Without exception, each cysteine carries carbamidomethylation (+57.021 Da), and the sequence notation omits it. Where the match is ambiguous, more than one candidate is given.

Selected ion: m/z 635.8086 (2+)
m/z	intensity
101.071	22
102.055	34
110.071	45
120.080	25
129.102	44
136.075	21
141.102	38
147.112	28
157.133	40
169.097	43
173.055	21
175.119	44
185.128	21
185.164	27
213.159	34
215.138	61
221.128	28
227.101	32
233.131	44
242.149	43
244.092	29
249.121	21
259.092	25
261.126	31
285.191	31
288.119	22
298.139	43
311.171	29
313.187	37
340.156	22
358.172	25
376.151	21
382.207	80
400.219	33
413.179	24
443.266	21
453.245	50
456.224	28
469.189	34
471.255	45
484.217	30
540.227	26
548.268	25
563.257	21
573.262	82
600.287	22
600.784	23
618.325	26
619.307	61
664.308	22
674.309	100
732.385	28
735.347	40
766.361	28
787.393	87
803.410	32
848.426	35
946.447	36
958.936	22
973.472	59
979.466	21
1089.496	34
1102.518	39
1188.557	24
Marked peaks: 175.119 (y1 +R); 573.262 (y5); 674.309 (y6 +T); 787.393 (y7 +I); 973.472 (y8 +W); 1102.518 (y9 +E); 600.287 (y10++ +P); 169.097 (b2 +AP); 298.139 (b3 +E); 484.217 (b4 +W); 141.102 (a2); 456.224 (a4); 413.179 (int(PEW)); 102.055 (imm. E); 600.784 (y10++ 13C)
Proposed peptide: APEWITPGEDR - firm, 99%
Precursor error: +2.9 ppm; Backbone bonds with an ion: 7 of 10; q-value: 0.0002; Precursor neutral mass: 1269.603 Da; Order not fixed by the main ion series: P7-D10
Looks chimeric with: DGDQVITAYRDHGHMLATGMEAR [z=4] - 173.055 (b2); 563.257 (y5); 664.308 (y6); 735.347 (y7); 848.426 (y8); 979.466 (y9)

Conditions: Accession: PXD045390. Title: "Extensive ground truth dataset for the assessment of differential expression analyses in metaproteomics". Protease: trypsin. Instrument: Orbitrap Exploris 480; fragmentation: HCD.